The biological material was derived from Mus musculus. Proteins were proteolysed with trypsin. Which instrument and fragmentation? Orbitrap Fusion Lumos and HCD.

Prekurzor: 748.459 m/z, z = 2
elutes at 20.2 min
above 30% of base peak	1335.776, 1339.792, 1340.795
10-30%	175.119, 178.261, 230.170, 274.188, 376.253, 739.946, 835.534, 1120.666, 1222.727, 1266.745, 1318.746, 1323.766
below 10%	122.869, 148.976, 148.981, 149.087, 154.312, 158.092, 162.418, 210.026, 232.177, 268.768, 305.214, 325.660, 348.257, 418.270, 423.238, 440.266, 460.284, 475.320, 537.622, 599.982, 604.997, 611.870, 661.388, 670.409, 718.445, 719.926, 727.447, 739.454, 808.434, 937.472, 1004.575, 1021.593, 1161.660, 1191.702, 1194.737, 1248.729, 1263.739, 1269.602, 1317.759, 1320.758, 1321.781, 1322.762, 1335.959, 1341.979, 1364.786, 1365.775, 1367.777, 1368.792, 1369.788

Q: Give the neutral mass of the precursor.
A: First m/z − 1.00728, then × 2: 1494.903 Da.

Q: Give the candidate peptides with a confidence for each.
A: [TMTpro]-AVGEK[TMTpro]EVR
Estimated confidence: 99%
Also possible: nothing close

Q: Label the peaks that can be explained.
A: {"y1-NH3": 158.092, "y1": 175.119, "y2": 274.188, "intact tag": 305.214, "a1": 348.257, "b1": 376.253, "y4(2+)": 418.270, "b2": 475.320, "b6(2+)": 611.870, "b4": 661.388, "int. VGEK[TMTpro]": 718.445, "precursor-H2O(2+)": 739.454, "precursor-NH3(2+)": 739.946, "y4": 835.534, "y6-NH3": 1004.575, "y6": 1021.593, "y7": 1120.666, "a6": 1194.737, "b6": 1222.727}

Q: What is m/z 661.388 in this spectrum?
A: Peak m/z 661.388 -> b4: the first 4 residues (AVGE), charge 1+.

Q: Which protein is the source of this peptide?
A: NADH dehydrogenase [ubiquinone] 1 alpha subcomplex subunit 9, mitochondrial (Ndufa9, Q9DC69), residues 185 to 192.

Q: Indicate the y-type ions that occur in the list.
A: y1, y2, y4, y6 and y7.

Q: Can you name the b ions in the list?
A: b1, b2, b4 and b6.